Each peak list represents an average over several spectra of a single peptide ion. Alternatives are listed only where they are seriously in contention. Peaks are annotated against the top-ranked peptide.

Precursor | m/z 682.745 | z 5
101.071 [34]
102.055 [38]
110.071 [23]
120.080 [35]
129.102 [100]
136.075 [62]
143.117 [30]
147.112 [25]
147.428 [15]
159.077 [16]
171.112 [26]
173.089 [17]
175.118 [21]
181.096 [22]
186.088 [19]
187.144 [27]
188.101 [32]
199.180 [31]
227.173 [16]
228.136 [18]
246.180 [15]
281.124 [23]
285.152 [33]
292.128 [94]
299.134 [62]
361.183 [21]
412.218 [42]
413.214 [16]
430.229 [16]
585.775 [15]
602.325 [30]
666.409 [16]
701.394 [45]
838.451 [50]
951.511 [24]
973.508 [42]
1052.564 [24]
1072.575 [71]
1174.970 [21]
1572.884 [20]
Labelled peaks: y1 +R = 175.118, y3 +GE = 361.183, y3++ = 181.096, y5 +LQ = 602.325, y6 +V = 701.394, y7 +H = 838.451, b4 = 430.229, b3-H2O = 299.134, b4-H2O = 412.218, a2 = 188.101, immonium Q = 101.071, immonium E = 102.055, immonium H = 110.071, immonium F = 120.080, b4-H2O 13C = 413.214
Proposed peptide: NTTIPTKHSQVFSTAEDN[Deamidated]QSAVTIHVLQGER
Probability correct: 0.90
Molecular formula: C145H233N43O52
Cleavages seen: 6 of 30
Protein match: Chaperone protein DnaK (dnaK, P0A6Y8)
Protein positions: 415-445
Stretches of unproven order: N1-I4, P5-I24, L27-Q28, G29-E30

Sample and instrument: Organism(s): Escherichia coli. Dissociation method: HCD.